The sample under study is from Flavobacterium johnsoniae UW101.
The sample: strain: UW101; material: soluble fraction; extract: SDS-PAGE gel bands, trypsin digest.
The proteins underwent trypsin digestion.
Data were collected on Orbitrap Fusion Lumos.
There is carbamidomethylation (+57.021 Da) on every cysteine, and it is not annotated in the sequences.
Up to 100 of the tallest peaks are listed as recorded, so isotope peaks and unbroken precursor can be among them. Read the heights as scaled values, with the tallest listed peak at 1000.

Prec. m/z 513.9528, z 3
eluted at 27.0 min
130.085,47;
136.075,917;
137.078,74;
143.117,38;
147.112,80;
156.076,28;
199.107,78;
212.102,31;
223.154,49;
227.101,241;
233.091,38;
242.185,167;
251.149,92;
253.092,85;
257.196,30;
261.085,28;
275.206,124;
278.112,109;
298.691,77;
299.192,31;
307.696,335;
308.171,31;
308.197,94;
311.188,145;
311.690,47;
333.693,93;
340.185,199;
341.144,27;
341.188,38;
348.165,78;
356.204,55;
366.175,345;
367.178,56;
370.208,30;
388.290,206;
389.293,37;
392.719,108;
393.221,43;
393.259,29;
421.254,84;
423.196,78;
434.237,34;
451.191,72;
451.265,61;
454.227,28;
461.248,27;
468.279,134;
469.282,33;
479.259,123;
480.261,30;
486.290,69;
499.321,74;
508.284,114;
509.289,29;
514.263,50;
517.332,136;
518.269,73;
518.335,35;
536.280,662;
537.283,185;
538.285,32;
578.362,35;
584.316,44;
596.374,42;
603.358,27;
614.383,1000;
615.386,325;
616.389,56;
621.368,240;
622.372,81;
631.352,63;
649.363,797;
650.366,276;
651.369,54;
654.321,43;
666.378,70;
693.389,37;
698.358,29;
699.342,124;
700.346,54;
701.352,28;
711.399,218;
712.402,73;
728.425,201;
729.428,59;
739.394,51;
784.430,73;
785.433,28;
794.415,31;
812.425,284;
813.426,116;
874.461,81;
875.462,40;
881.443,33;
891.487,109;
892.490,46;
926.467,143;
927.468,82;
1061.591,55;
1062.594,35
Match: LDHLGIYNPELKK (firm)
Modified residues: none; Molecular formula: C71H114N18O20; Theoretical neutral mass: 1538.8457 Da; Precursor error: -5.9 ppm; Matched intensity: 88%; Cleavages seen: 10 of 12; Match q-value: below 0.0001; Source protein: NLP/P60 protein dipeptidyl peptidase VI (Fjoh_4613, A5FB09); Measured neutral mass: 1538.837 Da; Residues the ladder does not order: L1-H3
Labelled peaks:
  614.383 y5
  136.075 Imm-Y
  649.363 b6
  536.280 b5
  366.175 b3
  307.696 y5^2
  615.386 y5 M+1
  812.425 b7
  650.366 b6 M+1
  227.101 internal PE
  621.368 a6
  711.399 y6-NH3
  388.290 y3
  728.425 y6
  340.185 internal PEL
  537.283 b5 M+1
  242.185 internal LK
  926.467 b8
  517.332 y4
  468.279 internal PELK
  275.206 y2
  479.259 b4
  813.426 b7 M+1
  508.284 a5
  278.112 internal YN
  891.487 y7
  308.197 y5^2 M+1
  251.149 internal HL
  253.092 internal DH
  421.254 internal HLGI
  927.468 b8 M+1
  622.372 a6 M+1
  874.461 y7-NH3
  147.112 y1
  348.165 b3-H2O
  423.196 internal DHLG
  199.107 internal PE-CO
  298.691 y5-H2O^2
  499.321 y4-H2O
  137.078 Imm-Y M+1
  712.402 y6-NH3 M+1
  784.430 a7
  518.269 b5-H2O
  631.352 b6-H2O
  451.265 a4
  729.428 y6 M+1
  616.389 y5 M+2
  367.178 b3 M+1
  356.204 y6-NH3^2
  1061.591 y9
  651.369 b6 M+2
  223.154 internal HL-CO
  130.085 y1-NH3
  892.490 y7 M+1
  596.374 y5-H2O
  875.462 y7-NH3 M+1
  341.188 internal PEL M+1
  389.293 y3 M+1
  1062.594 y9 M+1
  518.335 y4 M+1
  469.282 internal PELK M+1
  538.285 b5 M+2
  212.102 internal NP
  299.192 y5-H2O^2 M+1
  794.415 b7-H2O
  308.171 internal HLG
  257.196 y2-H2O
  480.261 b4 M+1
  509.289 a5 M+1
  454.227 internal NPEL
  785.433 a7 M+1
  461.248 b4-H2O
  341.144 internal NPE